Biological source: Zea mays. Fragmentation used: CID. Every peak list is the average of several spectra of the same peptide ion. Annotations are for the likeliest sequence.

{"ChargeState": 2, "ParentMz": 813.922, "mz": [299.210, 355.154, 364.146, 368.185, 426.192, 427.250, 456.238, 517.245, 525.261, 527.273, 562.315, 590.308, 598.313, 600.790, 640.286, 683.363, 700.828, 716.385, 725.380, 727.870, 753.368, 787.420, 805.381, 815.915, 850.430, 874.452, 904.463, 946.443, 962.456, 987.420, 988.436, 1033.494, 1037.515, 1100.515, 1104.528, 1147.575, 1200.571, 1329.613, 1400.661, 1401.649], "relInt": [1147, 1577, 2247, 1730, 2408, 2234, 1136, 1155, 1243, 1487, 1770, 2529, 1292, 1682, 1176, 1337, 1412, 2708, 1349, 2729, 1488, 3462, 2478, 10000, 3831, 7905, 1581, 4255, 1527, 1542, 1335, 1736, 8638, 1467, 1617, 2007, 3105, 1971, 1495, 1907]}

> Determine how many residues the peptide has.
The peptide has 14 residues.

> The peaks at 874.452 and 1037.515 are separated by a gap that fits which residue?
They sit 163.063 apart, and that matches tyrosine (Y) (residue mass 163.063).

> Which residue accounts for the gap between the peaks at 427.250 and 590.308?
Taking the difference yields 163.058, in agreement with tyrosine (Y), residue mass 163.063.

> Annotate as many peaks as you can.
[(364.146, "int. AEY"), (427.250, "b4"), (562.315, "a5"), (590.308, "b5"), (600.790, "y10(2+)"), (700.828, "y12(2+)"), (716.385, "y6"), (725.380, "a6"), (753.368, "b6"), (787.420, "y7"), (874.452, "y8"), (1037.515, "y9"), (1200.571, "y10"), (1329.613, "y11"), (1400.661, "y12"), (1401.649, "y12+i")]

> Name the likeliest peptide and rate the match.
* LIAEYYSADDLVVR (99%)